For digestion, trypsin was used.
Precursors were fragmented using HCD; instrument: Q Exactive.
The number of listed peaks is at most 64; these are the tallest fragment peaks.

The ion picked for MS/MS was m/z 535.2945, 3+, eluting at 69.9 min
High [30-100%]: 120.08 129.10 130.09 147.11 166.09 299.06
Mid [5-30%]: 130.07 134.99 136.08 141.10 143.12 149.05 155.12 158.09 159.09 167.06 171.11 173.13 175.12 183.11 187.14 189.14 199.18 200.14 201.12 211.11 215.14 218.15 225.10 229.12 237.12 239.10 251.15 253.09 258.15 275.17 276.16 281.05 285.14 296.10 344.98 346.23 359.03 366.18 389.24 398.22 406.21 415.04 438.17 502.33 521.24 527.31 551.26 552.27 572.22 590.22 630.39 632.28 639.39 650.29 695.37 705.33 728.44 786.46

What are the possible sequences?
1. NAHDIPGIFHLIEK | 0.99

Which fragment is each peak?
120.08 immonium F, 129.10 y1-H2O, 130.09 y1-NH3, 147.11 y1, 158.09 a2, 258.15 y2-H2O, 276.16 y2, 366.18 HDI internal, 389.24 y3, 398.22 IFH internal, 438.17 b4, 502.33 y4, 527.31 y9^2, 551.26 b5, 639.39 y5, 705.33 b7, 786.46 y6

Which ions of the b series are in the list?
b4, b5 and b7.